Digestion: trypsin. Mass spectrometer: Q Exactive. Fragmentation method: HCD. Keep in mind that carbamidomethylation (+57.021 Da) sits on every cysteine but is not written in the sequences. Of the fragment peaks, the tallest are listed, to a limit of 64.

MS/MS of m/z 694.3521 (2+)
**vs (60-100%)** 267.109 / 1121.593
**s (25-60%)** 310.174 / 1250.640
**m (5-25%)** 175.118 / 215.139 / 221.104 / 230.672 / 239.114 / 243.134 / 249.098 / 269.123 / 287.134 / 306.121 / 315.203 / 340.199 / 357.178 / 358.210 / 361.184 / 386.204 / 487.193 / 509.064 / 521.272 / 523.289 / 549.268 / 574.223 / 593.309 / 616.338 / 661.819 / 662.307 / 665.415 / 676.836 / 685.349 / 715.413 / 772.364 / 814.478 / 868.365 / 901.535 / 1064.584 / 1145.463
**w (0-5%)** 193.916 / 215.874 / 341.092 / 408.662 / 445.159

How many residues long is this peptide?
Peptide length = 13 residues.

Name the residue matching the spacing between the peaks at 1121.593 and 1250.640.
Delta = 129.047; match: glutamate (E) (residue mass 129.043).

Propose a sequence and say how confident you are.
#1 HEGYSVVVGVGER: high, 99%

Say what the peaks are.
y1 = 175.118, y3 = 361.184, y6 = 616.338, y7 = 715.413, y7^2 = 358.210, y8 = 814.478, y10 = 1064.584, y11 = 1121.593, y12 = 1250.640, b2 = 267.109, b4 = 487.193, b5 = 574.223, b7 = 772.364, y2-NH3 = 287.134, b2-H2O = 249.098, b3-H2O = 306.121, a2 = 239.114, prec-H2O^2 = 685.349